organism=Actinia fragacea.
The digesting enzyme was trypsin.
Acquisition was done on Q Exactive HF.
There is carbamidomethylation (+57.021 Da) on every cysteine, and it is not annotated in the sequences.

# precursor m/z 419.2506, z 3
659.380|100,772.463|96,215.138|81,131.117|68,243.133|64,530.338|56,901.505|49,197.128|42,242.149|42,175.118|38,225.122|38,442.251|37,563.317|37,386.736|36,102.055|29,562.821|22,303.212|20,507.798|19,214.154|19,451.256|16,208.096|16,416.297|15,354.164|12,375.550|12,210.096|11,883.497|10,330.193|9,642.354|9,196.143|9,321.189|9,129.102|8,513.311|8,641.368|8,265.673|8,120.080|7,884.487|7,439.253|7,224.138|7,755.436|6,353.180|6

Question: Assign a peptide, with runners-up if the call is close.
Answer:
1) LQLEIENLKR, confident, 99%

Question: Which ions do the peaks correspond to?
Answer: 102.06 [imm(E)] | 175.12 [y1] | 214.15 [a2] | 215.14 [int LE-CO] | 224.14 [b2-H2O] | 225.12 [b2-NH3] | 242.15 [b2] | 243.13 [int LE] | 265.67 [y4(2+)] | 303.21 [y2] | 321.19 [y5-H2O(2+)] | 330.19 [y5(2+)] | 386.74 [y6(2+)] | 416.30 [y3] | 442.25 [y7-H2O(2+)] | 451.26 [y7(2+)] | 507.80 [y8(2+)] | 513.31 [y4-NH3] | 530.34 [y4] | 562.82 [y9-H2O(2+)] | 563.32 [y9-NH3(2+)] | 641.37 [y5-H2O] | 642.35 [y5-NH3] | 659.38 [y5] | 755.44 [y6-NH3] | 772.46 [y6] | 883.50 [y7-H2O] | 884.49 [y7-NH3] | 901.51 [y7]

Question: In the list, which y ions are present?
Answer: y1, y2, y3, y4, y5, y6, y7 and y8.

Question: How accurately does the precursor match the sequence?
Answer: m/z calculated: 419.2505. Resulting error: +0.3 ppm.

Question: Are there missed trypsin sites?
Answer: 1 missed, following K9.

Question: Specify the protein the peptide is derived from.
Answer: Major antigen-like (LOC116302485, A0A6P8ILG1, Actinia tenebrosa), residues 90 to 99.